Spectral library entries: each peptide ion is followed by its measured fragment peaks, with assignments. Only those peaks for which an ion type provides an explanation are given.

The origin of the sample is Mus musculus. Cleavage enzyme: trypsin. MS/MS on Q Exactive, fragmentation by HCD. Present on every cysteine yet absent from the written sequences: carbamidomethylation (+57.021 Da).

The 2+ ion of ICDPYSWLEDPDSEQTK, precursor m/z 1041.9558
mz[261.1245]=96 internal PY; mz[274.1209]=110 b2; mz[276.0646]=81 internal CD; mz[348.1535]=119 internal PYS; mz[389.1491]=298 b3;
mz[592.2925]=127 y5; mz[804.3753]=1000 y7; mz[919.4039]=364 y8; mz[1048.4435]=275 y9; mz[1161.5319]=288 y10;
mz[1347.6174]=267 y11; mz[1434.6329]=329 y12; mz[1694.7582]=131 y14
Match probability: 99%

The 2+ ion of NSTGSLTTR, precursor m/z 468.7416
mz[74.0608]=467 imm. T; mz[86.0970]=224 imm. L/I; mz[87.0559]=280 a1; mz[174.0870]=494 a2; mz[175.1189]=187 y1;
mz[202.0822]=397 b2; mz[377.2143]=302 y3; mz[490.3000]=163 y4; mz[577.3320]=245 y5; mz[634.3514]=1000 y6;
mz[735.3990]=723 y7
Match probability: 99%